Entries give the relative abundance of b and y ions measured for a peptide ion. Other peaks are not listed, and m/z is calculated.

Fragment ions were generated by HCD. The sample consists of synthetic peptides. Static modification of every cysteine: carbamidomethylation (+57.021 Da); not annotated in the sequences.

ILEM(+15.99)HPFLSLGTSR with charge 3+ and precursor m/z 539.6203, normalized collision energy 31
977.541 [100] (y9)
752.385 [70] (y13^2+)
420.220 [59] (y4)
620.336 [54] (y6)
695.843 [35] (y12^2+)
227.175 [29] (b2)
557.804 [27] (y10^2+)
733.420 [26] (y7)
533.304 [23] (y5)
631.322 [18] (y11^2+)
489.274 [15] (y9^2+)
880.489 [13] (y8)
1114.600 [8] (y10)
175.119 [7] (y1)
599.320 [7] (b10^2+)
640.312 [7] (b5)
884.433 [7] (b7)
363.199 [6] (y3)
442.720 [5] (b7^2+)
262.151 [4] (y2)
1084.550 [3] (b9)
267.156 [2] (y5^2+)
356.218 [2] (b3)
503.253 [2] (b4)
678.355 [2] (b12^2+)
997.518 [1] (b8)

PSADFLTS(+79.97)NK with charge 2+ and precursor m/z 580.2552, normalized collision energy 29
185.092 [100] (b2)
371.156 [84] (b4)
631.309 [61] (b6)
1062.450 [59] (y9)
975.418 [41] (y8)
518.225 [38] (b5)
147.113 [31] (y1)
789.354 [28] (y6)
256.129 [27] (b3)
261.156 [26] (y2)
904.381 [20] (y7)
642.286 [19] (y5)
428.154 [15] (y3)
529.202 [10] (y4)

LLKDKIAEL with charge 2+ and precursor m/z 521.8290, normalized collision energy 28
816.483 [100] (y7)
408.745 [62] (y7^2+)
465.287 [56] (y8^2+)
688.388 [36] (y6)
456.282 [31] (b8^2+)
227.175 [28] (b2)
782.513 [15] (b7)
929.567 [15] (y8)
132.102 [13] (y1)
911.556 [13] (b8)
711.476 [10] (b6)
598.392 [8] (b5)
261.145 [5] (y2)
332.182 [5] (y3)
470.297 [5] (b4)
573.361 [5] (y5)

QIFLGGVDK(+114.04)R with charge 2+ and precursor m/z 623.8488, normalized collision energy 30
745.395 [100] (y6)
1005.548 [70] (y8)
858.479 [37] (y7)
417.257 [32] (y2)
242.150 [22] (b2)
688.374 [21] (y5)
389.218 [16] (b3)
532.284 [9] (y3)
429.743 [6] (y7^2+)
631.352 [5] (y4)
175.119 [4] (y1)
373.201 [4] (y6^2+)
503.277 [4] (y8^2+)
1118.632 [2] (y9)
502.302 [1] (b4)

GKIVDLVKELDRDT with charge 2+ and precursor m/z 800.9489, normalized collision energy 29
876.442 [100] (y7)
1203.622 [84] (y10)
186.124 [83] (b2)
708.391 [73] (y12^2+)
1302.690 [71] (y11)
975.511 [64] (y8)
299.208 [59] (b3)
741.420 [56] (b13^2+)
748.347 [56] (y6)
1088.595 [52] (y9)
391.194 [48] (y3)
513.303 [45] (b5)
651.849 [44] (y11^2+)
398.276 [42] (b4)
725.456 [40] (b7)
626.387 [30] (b6)
619.305 [29] (y5)
506.221 [15] (y4)
1415.774 [15] (y12)
683.906 [14] (b12^2+)
1210.704 [14] (b11)
602.314 [11] (y10^2+)
853.551 [11] (b8)
982.593 [10] (b9)
772.438 [8] (y13^2+)
1095.677 [5] (b10)
544.801 [4] (y9^2+)
438.725 [3] (y7^2+)
120.066 [1] (y1)

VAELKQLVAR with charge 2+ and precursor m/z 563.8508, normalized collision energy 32
586.367 [100] (y5)
714.462 [93] (y6)
514.317 [78] (y9^2+)
300.155 [59] (b3)
171.113 [50] (b2)
827.546 [50] (y7)
956.589 [39] (y8)
458.309 [32] (y4)
478.798 [24] (y8^2+)
175.119 [23] (y1)
414.277 [23] (y7^2+)
357.735 [16] (y6^2+)
246.156 [14] (y2)
345.224 [13] (y3)
1027.626 [11] (y9)
413.239 [7] (b4)
669.393 [7] (b6)
782.477 [7] (b7)
881.545 [2] (b8)

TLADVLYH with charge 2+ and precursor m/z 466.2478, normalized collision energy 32
156.077 [100] (y1)
319.140 [83] (y2)
717.357 [55] (y6)
215.139 [53] (b2)
432.224 [21] (y3)
531.293 [16] (y4)
646.320 [16] (y5)
286.176 [4] (b3)
401.203 [3] (b4)
830.441 [3] (y7)

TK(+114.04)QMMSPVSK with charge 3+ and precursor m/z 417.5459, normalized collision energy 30
430.266 [100] (y4)
517.298 [92] (y5)
234.145 [84] (y2)
603.292 [51] (b4)
472.251 [45] (b3)
648.339 [37] (y6)
215.637 [36] (y4^2+)
147.113 [21] (y1)
333.213 [20] (y3)
344.193 [20] (b2)
779.379 [8] (y7)
259.153 [7] (y5^2+)
411.186 [4] (b6^2+)
236.629 [2] (b3^2+)
302.150 [2] (b4^2+)
907.438 [2] (y8)

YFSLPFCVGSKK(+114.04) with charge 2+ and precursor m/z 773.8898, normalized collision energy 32
1036.524 [100] (y8)
398.171 [34] (b3)
311.139 [31] (b2)
518.766 [24] (y8^2+)
533.304 [22] (y4)
792.403 [16] (y6)
1236.641 [15] (y10)
632.373 [11] (y5)
939.472 [9] (y7)
389.251 [8] (y2)
261.156 [7] (y1)
476.283 [7] (y3)
1149.609 [6] (y9)
575.308 [5] (y9^2+)

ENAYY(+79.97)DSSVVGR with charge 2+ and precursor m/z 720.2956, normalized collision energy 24
962.398 [100] (y8)
563.234 [92] (y9^2+)
719.368 [62] (y7)
1125.461 [56] (y9)
598.753 [55] (y10^2+)
232.140 [52] (y2)
331.209 [42] (y3)
1196.498 [35] (y10)
315.130 [28] (b3)
604.341 [26] (y6)
244.093 [22] (b2)
517.309 [16] (y5)
430.277 [13] (y4)
655.774 [12] (y11^2+)
175.119 [6] (y1)
478.193 [3] (b4)
836.250 [3] (b6)